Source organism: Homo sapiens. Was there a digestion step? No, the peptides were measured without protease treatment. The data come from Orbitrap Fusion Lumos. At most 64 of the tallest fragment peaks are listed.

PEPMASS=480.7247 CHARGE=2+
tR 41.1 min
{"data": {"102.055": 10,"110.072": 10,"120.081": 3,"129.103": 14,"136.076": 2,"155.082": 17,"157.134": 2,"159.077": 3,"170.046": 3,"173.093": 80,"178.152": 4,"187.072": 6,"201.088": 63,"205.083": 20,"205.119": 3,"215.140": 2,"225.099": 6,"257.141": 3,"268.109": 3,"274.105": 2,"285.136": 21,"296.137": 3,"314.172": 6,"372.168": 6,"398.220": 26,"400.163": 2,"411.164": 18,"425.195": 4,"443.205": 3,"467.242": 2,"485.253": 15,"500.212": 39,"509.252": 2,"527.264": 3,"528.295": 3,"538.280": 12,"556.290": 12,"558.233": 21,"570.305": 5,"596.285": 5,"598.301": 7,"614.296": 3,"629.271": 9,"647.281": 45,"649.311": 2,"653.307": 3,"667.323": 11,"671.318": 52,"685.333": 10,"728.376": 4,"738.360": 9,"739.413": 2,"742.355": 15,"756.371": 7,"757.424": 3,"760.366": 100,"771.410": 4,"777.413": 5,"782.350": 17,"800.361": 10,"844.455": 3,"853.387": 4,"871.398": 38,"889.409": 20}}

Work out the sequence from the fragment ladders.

Converting the precursor at m/z 480.7247 (2+) to neutral mass gives 959.435 Da.

Series: y; read from: C-terminus; start: water plus a proton (19.018):
y? 205.083: +186.065 = a gap, perhaps W, or A + D, or E + G
y? 500.212: +295.129 = a gap (residues unknown)
y? 647.281: +147.069 = F
y? 760.366: +113.085 = L/I
y? 889.409: +129.043 = E
End of the y ladder to MH+: 71.03 = A

b ions read from the N-terminal end; the starting point is a proton (1.007):
b2 201.088: +200.081 = a gap, perhaps A + E, or C + P
b3 314.172: +113.084 = L/I
b5 598.301: +284.129 = a gap, perhaps F + H
b6 685.333: +87.032 = S
b7 756.371: +71.038 = A
b8 871.398: +115.027 = D
From the last b ion to the whole peptide (MH+ - H2O): 71.03 = A

b 598.301 plus y 500.212 differs from the neutral mass plus two protons by 137.06 = H

The assignment is AEIFHSADA, and calculation gives its mass as 959.435 Da. The steps do not tell L from I, so the letters chosen there are not shown by the ladders.

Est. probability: 99%
Assigned peaks: 102.055 is imm(E), 110.072 is imm(H), 120.081 is imm(F), 159.077 is int(SA), 173.093 is a2, 187.072 is y2-18, 201.088 is b2, 205.083 is y2, 225.099 is int(HS), 257.141 is int(FH-28), 274.105 is int(SAD), 285.136 is int(FH), 296.137 is int(HSA), 314.172 is b3, 372.168 is int(FHS), 398.220 is int(IFH), 411.164 is int(HSAD), 443.205 is int(FHSA), 485.253 is int(IFHS), 500.212 is y5, 527.264 is int(EIFH), 570.305 is a5, 598.301 is b5, 629.271 is y6-18, 647.281 is y6, 667.323 is b6-18, 685.333 is b6, 728.376 is a7, 738.360 is b7-18, 742.355 is y7-18, 756.371 is b7, 760.366 is y7, 853.387 is b8-18, 871.398 is b8, 889.409 is y8